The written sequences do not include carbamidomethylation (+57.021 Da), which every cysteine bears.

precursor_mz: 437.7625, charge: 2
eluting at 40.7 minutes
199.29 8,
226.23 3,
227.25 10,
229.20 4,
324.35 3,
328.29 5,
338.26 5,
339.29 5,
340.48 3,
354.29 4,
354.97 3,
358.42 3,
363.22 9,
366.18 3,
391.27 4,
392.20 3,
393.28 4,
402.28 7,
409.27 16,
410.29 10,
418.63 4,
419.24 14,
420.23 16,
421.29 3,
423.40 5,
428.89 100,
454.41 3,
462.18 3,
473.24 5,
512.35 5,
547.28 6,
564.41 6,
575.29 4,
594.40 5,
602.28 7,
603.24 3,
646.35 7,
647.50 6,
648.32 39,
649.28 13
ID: LLTLAGMR
Estimated confidence: probable, 85%
Modifications: none; Formula: C38H71N11O10S; Calculated monoisotopic mass: 873.5106 Da; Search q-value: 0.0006; Protein: glutamine--tRNA ligase (CHLRE_14g614900v5, A0A2K3CXL9); Residues: 538-545; Measured neutral mass: 873.510 Da; Order taken from the database: L4-A5, G6-R8
Matched peaks:
199.29 → a2
227.25 → b2
328.29 → b3
363.22 → y3
423.40 → b4-H2O
428.89 → precursor-H2O++
512.35 → b5
547.28 → y5
648.32 → y6
649.28 → y6 isotope

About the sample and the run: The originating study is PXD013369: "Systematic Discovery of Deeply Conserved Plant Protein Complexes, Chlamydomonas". Organism(s): Chlamydomonas reinhardtii. The sample: run type: fraction series; material: whole cells; fraction: 50. The protein sample was treated with trypsin for digestion. Fragment ions were generated by CID. Fragment tolerance: 0.5 m/z.